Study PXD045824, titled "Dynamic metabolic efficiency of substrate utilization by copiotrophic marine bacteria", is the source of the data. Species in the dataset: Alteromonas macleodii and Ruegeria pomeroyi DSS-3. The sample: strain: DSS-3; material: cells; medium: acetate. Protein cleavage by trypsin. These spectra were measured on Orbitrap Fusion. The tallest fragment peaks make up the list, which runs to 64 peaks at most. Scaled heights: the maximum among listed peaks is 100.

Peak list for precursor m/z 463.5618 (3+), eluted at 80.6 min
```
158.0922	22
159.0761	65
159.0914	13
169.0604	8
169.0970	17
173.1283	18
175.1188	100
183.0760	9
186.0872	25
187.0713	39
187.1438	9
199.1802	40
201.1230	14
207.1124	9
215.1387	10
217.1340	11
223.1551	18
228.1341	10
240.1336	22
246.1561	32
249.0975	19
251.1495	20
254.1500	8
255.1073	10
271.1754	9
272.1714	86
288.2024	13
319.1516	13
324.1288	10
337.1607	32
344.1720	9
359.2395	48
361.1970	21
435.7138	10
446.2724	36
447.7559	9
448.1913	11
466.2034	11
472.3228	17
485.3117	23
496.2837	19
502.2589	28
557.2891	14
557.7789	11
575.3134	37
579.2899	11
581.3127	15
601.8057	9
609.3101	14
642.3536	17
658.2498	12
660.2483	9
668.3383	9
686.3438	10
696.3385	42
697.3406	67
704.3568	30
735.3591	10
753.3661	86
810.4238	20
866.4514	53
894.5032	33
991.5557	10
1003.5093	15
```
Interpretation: GEAQHLGSFTWR 99%
Calculated mass: 1387.6633 Da
Mass error: +0.2 ppm
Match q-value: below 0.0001
From protein: Phytase-like domain-containing protein (SPO0125, Q5LWS5)
Species: Ruegeria pomeroyi
Observed mass: 1387.664 Da
Peak labels: y1-NH3 158.09, a2 159.08, immonium W 159.09, b2-H2O 169.06, y1 175.12, b2 187.07, internal-AQH 337.16, y2-NH3 344.17, y2 361.20, y8++ 502.26, y9-NH3++ 557.78, y10++ 601.81, y4 609.31, y5 696.34, y6-H2O 735.36, y6 753.37, y7 866.45, y8 1003.51
Looks chimeric with: ADHAALPGHPAIGATLALR (4+), giving y2 288.20, b3 324.13, y3 359.24, b5 466.20, y4 472.32, b6 579.29